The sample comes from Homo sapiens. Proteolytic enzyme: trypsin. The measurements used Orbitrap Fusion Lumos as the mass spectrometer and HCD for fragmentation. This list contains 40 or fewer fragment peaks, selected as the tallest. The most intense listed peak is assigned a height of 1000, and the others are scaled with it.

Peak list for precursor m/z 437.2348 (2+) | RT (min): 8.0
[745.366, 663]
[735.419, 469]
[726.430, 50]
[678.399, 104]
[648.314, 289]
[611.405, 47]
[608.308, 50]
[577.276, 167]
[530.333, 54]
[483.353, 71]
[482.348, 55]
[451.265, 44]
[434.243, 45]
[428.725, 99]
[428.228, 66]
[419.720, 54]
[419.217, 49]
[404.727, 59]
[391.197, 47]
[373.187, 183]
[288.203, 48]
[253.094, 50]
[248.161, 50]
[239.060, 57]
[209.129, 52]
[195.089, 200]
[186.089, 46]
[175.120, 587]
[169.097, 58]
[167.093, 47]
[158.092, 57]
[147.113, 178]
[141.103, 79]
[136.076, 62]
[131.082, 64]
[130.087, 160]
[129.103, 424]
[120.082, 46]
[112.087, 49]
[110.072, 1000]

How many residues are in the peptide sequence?
7 residues.

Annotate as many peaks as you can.
y6	745.366
y1	175.120
y5	648.314
y6^2	373.187
y4	577.276
precursor-NH3^2	428.725
precursor-H2O^2	428.228
y1-NH3	158.092
b2-NH3	209.129
Imm-R-NH3	112.087
y3	391.197

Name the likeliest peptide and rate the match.
KPAWTDR - almost certain, 98%

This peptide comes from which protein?
Phosphatidylinositol 4,5-bisphosphate 5-phosphatase A (INPP5J, Q15735), residues 675 to 681; the same sequence is also encoded elsewhere (other genes: 1).

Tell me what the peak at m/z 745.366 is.
The ion at m/z 745.366 is y6, corresponding to the last 6 residues (PAWTDR), charge 1+.